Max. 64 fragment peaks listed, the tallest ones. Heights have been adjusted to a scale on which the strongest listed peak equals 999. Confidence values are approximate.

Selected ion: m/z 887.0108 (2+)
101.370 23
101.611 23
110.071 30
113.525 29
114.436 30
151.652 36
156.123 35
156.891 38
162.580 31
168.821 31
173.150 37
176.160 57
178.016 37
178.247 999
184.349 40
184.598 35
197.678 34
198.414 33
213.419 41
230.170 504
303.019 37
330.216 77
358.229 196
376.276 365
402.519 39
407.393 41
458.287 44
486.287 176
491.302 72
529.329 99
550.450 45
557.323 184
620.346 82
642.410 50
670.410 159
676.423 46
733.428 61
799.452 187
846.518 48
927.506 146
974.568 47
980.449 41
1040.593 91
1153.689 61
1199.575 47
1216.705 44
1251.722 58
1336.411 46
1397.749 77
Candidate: (tmt)-QQALEQLLEDK(tmt)
Chance of being right: 0.99
Chemical formula: C72[13C]8H135N17[15N]2O25
Precursor error: -0.9 ppm
Cleavages seen: 10 of 10
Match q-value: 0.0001
Protein match: E3 ubiquitin-protein ligase RNF31 (RNF31, Q96EP0)
Organism: Homo sapiens
Peak annotations: 230.170: cleaved tag, 358.229: b1, 376.276: y1, 458.287: a2, 486.287: b2, 491.302: y2, 529.329: a3, 557.323: b3, 620.346: y3, 642.410: a4, 670.410: b4, 733.428: y4, 799.452: b5, 846.518: y5, 927.506: b6, 974.568: y6, 1040.593: b7, 1153.689: b8, 1216.705: y8, 1397.749: b10

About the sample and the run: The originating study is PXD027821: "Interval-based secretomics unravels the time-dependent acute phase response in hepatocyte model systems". Organism: Homo sapiens. Recorded for this sample: material: secretome (cell culture supernatant). Digestion of the proteins employed trypsin. Instrument of acquisition: Q Exactive.